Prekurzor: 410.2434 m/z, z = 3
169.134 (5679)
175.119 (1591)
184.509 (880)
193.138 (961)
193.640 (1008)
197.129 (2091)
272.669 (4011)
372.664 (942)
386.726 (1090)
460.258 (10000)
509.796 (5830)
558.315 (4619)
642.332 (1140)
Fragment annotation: 175.119 -> y1, 272.669 -> y5++, 386.726 -> y7++, 460.258 -> y8++, 509.796 -> y9++, 558.315 -> y10++, 642.332 -> y6-NH3, 169.134 -> int. PV-CO, 197.129 -> int. PV
Interpretation: IPVFLDGGVRR
How sure: high
Chemical formula: C56H93N17O14
Calculated monoisotopic mass: 1227.7088 Da
Error: -0.3 ppm
Bonds covered: 6 of 10
Residues the ladder does not order: L5-D6, G7-R10

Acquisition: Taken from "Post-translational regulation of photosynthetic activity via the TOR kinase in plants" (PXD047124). The sample analysed here came from Nicotiana benthamiana. Recorded for this sample: material: leaf; treatment: biotin labelling; extract: streptavidin enrichment of biotinylated proteins. The protease here was trypsin. Mass spectrometer Q Exactive, fragmentation HCD.